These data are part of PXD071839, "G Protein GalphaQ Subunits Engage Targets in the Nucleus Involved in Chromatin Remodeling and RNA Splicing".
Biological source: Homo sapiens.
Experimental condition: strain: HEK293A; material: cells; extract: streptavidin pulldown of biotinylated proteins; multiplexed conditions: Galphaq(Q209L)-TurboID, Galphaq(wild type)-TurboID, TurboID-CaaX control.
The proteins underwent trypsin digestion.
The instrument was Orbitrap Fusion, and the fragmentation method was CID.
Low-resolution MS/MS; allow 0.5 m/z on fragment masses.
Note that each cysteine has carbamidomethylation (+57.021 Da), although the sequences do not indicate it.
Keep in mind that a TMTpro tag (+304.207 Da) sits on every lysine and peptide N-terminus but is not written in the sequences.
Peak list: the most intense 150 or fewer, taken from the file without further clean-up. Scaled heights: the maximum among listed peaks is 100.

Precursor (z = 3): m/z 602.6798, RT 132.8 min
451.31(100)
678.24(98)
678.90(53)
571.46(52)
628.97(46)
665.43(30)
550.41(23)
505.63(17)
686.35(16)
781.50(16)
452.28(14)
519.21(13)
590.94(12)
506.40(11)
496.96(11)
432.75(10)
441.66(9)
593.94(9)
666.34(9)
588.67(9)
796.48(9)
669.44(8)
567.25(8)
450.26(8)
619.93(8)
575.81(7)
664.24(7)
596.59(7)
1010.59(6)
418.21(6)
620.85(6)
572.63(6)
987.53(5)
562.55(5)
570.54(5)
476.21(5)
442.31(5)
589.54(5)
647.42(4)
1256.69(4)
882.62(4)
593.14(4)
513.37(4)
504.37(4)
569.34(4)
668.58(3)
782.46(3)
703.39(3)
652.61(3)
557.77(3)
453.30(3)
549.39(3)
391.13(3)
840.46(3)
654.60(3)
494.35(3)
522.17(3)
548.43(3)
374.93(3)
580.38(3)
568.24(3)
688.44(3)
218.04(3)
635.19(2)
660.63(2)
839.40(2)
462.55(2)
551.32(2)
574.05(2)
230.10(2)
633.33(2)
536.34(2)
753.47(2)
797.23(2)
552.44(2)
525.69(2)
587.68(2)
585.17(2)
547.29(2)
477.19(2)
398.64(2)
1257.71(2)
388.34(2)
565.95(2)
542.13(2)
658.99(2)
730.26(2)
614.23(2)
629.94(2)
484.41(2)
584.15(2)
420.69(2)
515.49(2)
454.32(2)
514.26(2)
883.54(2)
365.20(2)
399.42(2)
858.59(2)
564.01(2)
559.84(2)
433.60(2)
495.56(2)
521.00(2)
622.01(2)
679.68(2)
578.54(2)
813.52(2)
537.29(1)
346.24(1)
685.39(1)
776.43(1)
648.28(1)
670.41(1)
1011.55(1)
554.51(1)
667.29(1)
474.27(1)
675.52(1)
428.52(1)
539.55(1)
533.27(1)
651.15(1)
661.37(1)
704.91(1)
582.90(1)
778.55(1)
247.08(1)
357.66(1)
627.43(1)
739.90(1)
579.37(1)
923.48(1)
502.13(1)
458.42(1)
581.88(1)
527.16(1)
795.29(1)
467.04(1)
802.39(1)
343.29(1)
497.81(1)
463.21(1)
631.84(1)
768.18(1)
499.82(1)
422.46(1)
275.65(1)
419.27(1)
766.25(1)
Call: ISYLTQMDVK
Probability: 99%
PTMs: only the fixed ones | Formula: C69[13C]14H138N14[15N]4O23S | Calculated monoisotopic mass: 1805.0254 Da | Share of listed intensity explained: 57% | Protein: Flap endonuclease GEN homolog 1 (GEN1, Q17RS7) | Location: 60-69 | Species: Homo sapiens
Explained peaks: [(432.75, "b5-H2O^2"), (441.66, "b5^2"), (451.31, "y1"), (452.28, "y1 isotope"), (496.96, "b6-H2O^2"), (505.63, "b6^2"), (513.37, "y6^2"), (550.41, "y2"), (551.32, "y2 isotope"), (571.46, "b7^2"), (619.93, "b8-H2O^2"), (628.97, "b8^2"), (647.42, "y3-H2O"), (648.28, "y3-H2O isotope"), (665.43, "y3"), (666.34, "y3 isotope"), (669.44, "b9-H2O^2"), (678.24, "b9^2"), (686.35, "y9-NH3^2 or y9-H2O^2"), (781.50, "b4"), (782.46, "b4 isotope"), (796.48, "y4"), (882.62, "b5"), (883.54, "b5 isotope"), (1010.59, "b6"), (1011.55, "b6 isotope"), (1256.69, "b8"), (1257.71, "b8 isotope")]